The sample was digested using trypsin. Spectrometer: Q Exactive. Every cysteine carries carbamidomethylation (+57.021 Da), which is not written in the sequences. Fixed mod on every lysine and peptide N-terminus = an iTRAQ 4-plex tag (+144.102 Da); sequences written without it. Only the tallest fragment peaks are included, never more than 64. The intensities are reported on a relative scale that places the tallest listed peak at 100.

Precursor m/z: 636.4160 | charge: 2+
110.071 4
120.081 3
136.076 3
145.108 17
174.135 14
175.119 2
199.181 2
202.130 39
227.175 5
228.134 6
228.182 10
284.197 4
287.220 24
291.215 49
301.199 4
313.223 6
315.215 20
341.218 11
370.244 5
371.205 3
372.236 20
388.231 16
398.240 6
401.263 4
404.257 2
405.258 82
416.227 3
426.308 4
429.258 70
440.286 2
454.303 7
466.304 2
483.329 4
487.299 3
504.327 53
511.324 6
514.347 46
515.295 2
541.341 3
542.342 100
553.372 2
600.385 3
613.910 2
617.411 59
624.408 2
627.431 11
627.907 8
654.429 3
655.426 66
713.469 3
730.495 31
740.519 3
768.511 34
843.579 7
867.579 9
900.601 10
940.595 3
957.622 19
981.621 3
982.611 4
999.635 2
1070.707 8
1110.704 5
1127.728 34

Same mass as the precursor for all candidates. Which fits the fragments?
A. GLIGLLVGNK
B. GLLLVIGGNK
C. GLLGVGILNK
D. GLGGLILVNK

Best fit: D
Matched b and y ions by option: 8 for A, 8 for B, 8 for C and 18 for D.

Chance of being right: 0.99
Annotated peaks: 145.108 whole tag, 174.135 a1, 199.181 internal LI-CO, 202.130 b1, 227.175 internal LI, 228.134 internal LGG, 284.197 internal GLI, 287.220 a2, 291.215 y1, 315.215 b2, 341.218 internal LGGL, 372.236 b3, 388.231 y2-NH3, 401.263 a4, 405.258 y2, 429.258 b4, 440.286 internal ILVN, 487.299 y3-NH3, 504.327 y3, 514.347 a5, 542.342 b5, 600.385 y4-NH3, 617.411 y4, 627.431 a6, 627.907 parent-NH3 2+, 655.426 b6, 713.469 y5-NH3, 730.495 y5, 740.519 a7, 768.511 b7, 843.579 y6, 867.579 b8, 900.601 y7, 940.595 y8-NH3, 957.622 y8, 981.621 b9, 1070.707 y9